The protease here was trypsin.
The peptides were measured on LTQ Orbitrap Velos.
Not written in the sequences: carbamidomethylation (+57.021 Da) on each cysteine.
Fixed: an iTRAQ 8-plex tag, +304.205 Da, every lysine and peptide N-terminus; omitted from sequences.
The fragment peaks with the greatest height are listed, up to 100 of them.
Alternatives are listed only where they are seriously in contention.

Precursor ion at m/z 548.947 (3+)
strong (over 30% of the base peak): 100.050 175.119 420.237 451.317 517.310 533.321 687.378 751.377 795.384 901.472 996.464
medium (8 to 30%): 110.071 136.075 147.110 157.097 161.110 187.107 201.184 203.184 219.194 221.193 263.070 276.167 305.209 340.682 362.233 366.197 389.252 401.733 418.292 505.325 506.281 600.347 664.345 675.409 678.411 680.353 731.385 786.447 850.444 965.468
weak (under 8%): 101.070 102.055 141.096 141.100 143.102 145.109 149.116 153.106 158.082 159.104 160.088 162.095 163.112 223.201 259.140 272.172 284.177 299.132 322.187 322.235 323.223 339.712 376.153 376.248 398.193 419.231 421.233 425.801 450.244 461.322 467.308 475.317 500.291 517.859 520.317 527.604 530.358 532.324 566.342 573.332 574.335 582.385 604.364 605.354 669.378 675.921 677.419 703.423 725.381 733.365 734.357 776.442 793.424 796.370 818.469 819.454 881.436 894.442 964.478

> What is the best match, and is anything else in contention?
#1 DLM(ox)DVSM(ox)QLTR - near certain, 99%

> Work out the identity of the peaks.
101.070 is immonium Q; 175.119 is y1+; 259.140 is y2-NH3+; 276.167 is y2+; 376.153 is internal-LM(ox)D; 389.252 is y3+; 420.237 is b1+; 500.291 is y4-NH3+; 505.325 is a2+; 517.310 is y4+; 533.321 is b2+; 600.347 is y5-CH4SO+; 664.345 is y5+; 680.353 is b3+; 687.378 is y6-CH4SO+; 731.385 is b4-CH4SO+; 733.365 is y6-H2O+; 734.357 is y6-NH3+; 751.377 is y6+; 786.447 is y7-CH4SO+; 795.384 is b4+; 850.444 is y7+; 894.442 is b5+; 901.472 is y8-CH4SO+; 965.468 is y8+

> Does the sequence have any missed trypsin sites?
No site was missed.

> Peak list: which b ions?
b1, b2, b3, b4 and b5.

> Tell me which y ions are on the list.
y1, y2, y3, y4, y5, y6, y7 and y8.